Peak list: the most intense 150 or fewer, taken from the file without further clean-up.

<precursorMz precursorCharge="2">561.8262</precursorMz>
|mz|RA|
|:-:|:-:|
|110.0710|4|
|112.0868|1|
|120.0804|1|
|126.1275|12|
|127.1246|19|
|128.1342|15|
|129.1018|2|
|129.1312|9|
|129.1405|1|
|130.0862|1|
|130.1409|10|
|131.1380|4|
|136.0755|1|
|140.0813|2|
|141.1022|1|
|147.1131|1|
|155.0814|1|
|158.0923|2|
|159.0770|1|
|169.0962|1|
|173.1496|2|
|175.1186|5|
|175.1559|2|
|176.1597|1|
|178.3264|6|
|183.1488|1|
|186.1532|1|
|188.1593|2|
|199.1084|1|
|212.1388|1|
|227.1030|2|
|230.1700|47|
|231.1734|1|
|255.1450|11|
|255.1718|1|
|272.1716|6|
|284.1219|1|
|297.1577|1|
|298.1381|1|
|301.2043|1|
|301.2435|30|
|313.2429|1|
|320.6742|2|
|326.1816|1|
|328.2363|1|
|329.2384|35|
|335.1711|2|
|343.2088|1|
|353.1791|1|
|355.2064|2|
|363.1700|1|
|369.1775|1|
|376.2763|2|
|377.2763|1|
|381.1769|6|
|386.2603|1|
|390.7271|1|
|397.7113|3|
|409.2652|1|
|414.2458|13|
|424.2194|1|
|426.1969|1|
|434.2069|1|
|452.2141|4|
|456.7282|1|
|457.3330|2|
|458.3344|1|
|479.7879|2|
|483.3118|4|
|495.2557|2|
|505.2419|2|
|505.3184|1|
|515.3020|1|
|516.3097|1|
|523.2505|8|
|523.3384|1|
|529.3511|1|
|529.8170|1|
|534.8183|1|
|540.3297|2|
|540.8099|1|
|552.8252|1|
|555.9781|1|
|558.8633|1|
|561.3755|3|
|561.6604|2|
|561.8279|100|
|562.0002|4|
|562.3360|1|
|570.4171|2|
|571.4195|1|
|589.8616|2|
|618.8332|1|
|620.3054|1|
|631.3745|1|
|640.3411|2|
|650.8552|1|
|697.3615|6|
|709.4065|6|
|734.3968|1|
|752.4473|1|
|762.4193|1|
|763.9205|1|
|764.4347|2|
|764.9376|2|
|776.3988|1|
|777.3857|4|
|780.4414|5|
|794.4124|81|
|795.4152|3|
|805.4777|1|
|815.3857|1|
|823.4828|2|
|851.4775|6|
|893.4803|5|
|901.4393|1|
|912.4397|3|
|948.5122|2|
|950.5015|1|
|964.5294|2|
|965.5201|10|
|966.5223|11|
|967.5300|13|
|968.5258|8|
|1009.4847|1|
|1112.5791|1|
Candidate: (+229.16)-VPGPEAAPR (confident, 99%)
Formula: C47[13C]4H84N13[15N]O14 | Calculated mass: 1121.6396 Da | Matched intensity: 76% | Bond coverage: 7 of 8 | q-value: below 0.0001 | Protein match: Protein PAXX (PAXX, Q9BUH6) | Protein's organism: Homo sapiens | Measured neutral mass: 1121.638 Da
Peak assignments:
ion	m/z
precursor++	561.8279
y8	794.4124
whole tag	230.1700
b1	329.2384
a1	301.2435
reporter ion	127.1246
reporter ion	128.1342
y4	414.2458
reporter ion	126.1275
y2-NH3	255.1450
reporter ion	130.1409
reporter ion	129.1312
int PGPEAA	523.2505
y2	272.1716
b7	851.4775
y7	697.3615
b5	709.4065
int PGPE	381.1769
y1	175.1186
b6	780.4414
int PGPEA	452.2141
b3	483.3118
y8-NH3	777.3857
reporter ion	131.1380
y8 isotope	795.4152
y8++	397.7113
y6	640.3411
y1-NH3	158.0923
y6++	320.6742
a7	823.4828
int PE	227.1030
y3-NH3	326.1816
int PEA	298.1381
int PEAA	369.1775
int AP-CO	141.1022
precursor-H2O++	552.8252
y8-H2O	776.3988
int AP	169.0962
whole tag isotope	231.1734
y3	343.2088
a6	752.4473
int PG	155.0814
int PE-CO	199.1084
int GPE	284.1219
reporter ion	129.1405
R-NH3 immonium	112.0868

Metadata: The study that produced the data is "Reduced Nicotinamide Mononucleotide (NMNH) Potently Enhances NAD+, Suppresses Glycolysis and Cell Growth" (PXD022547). Derived from Homo sapiens. Conditions of this sample: material: cultured cells. Digestion of the proteins employed trypsin. Precursors were fragmented using HCD; instrument: Orbitrap Fusion Lumos.